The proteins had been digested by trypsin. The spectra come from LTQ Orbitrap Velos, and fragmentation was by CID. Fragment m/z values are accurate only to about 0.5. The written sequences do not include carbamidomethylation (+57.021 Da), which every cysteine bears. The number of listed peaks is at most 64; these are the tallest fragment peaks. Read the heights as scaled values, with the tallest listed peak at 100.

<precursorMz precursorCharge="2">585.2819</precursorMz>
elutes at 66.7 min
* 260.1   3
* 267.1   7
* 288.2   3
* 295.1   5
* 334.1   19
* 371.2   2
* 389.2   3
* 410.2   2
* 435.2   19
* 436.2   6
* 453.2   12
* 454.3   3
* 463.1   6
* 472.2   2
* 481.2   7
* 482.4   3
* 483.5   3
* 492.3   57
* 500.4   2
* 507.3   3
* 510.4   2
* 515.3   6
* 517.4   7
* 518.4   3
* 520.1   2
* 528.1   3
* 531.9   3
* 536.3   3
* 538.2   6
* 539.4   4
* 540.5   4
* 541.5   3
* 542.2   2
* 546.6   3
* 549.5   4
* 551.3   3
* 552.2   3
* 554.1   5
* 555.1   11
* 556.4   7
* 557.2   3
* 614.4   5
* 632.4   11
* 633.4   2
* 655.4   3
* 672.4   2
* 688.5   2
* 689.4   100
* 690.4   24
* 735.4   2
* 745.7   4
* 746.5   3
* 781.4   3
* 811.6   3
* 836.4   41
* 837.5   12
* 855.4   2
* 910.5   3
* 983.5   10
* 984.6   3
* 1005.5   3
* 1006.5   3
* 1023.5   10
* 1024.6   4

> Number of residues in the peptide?
10 residues long.

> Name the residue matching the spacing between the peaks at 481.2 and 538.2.
Measured gap 57.0 versus residue mass 57.0: a match to glycine (G).

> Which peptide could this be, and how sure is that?
ADFFGDQEIK
Match confidence: strong

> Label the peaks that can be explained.
b3 = 334.1, y3-H2O = 371.2, y3 = 389.2, a4 = 453.2, b4 = 481.2, b4 13C = 482.4, y8++ = 492.3, y4-NH3 = 500.4, y4 = 517.4, y4 13C = 518.4, b5 = 538.2, y5-H2O = 614.4, y5 = 632.4, y5 13C = 633.4, y6-NH3 = 672.4, y6 = 689.4, y6 13C = 690.4, b7 = 781.4, y7 = 836.4, y7 13C = 837.5, b8 = 910.5, y8 = 983.5, y8 13C = 984.6, b9-H2O = 1005.5, b9-NH3 = 1006.5, b9 = 1023.5, b9 13C = 1024.6

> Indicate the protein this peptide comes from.
DNA-directed RNA polymerase subunit alpha (rpoA, Q601I9, Mesomycoplasma hyopneumoniae), residues 251 to 260.

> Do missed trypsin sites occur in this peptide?
No missed sites.

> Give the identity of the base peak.
The signal at m/z 689.4 corresponds to y6, namely the last 6 residues (GDQEIK), charge 1+.

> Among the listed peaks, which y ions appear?
y3, y4, y5, y6, y7 and y8.